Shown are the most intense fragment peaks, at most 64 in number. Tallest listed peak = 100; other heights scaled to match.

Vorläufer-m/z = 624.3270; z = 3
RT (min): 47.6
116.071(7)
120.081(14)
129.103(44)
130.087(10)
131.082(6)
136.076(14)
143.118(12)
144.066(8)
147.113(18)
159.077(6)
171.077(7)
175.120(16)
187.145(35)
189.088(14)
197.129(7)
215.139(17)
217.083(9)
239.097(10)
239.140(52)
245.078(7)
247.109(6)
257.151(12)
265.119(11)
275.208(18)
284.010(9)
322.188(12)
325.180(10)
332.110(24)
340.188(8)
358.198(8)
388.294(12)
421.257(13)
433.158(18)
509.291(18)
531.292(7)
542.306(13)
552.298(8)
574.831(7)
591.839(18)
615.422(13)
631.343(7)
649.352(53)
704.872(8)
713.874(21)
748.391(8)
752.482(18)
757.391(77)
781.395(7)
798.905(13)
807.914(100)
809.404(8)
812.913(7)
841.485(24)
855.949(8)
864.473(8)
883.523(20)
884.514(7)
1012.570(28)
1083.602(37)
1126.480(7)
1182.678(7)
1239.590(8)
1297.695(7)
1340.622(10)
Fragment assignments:
| m/z | ion |
|---|---|
| 147.113 | y1 |
| 275.208 | y2 |
| 388.294 | y3 |
| 615.422 | y5 |
| 752.482 | y6 |
| 883.523 | y7 |
| 1012.570 | y8 |
| 1083.602 | y9 |
| 542.306 | y9²⁺ |
| 1182.678 | y10 |
| 591.839 | y10²⁺ |
| 1297.695 | y11 |
| 649.352 | y11²⁺ |
| 713.874 | y12²⁺ |
| 757.391 | y13²⁺ |
| 807.914 | y14²⁺ |
| 144.066 | b1 |
| 257.151 | b2 |
| 358.198 | b3 |
| 129.103 | y1-H2O |
| 130.087 | y1-NH3 |
| 704.872 | y12-H2O²⁺ |
| 748.391 | y13-H2O²⁺ |
| 798.905 | y14-H2O²⁺ |
| 855.949 | y15-NH3²⁺ |
| 239.140 | b2-H2O |
| 340.188 | b3-H2O |
| 116.071 | a1 |
| 171.077 | TS-H2O internal |
| 187.145 | IT-CO internal |
| 189.088 | TS internal |
| 197.129 | IT-H2O internal |
| 215.139 | IT internal |
| 217.083 | SE internal |
| 245.078 | ED internal |
| 332.110 | SED internal |
| 433.158 | TSED internal |
Likeliest peptide: [+42.0106]-TITSEDVAEMHNILKK
Probability correct: 99%
Modified residues: acetylation on the N-terminus
Formula: C80H135N21O28S
Share of listed intensity explained: 74%
Cleavages seen: 14 of 15
Protein: Phosphatidylinositol 5-phosphate 4-kinase type-2 alpha (PIP4K2A, P48426)
Protein positions: 146-161

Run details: The sample was taken from Homo sapiens. Peptides were produced with trypsin as the protease. The fragments were produced by HCD.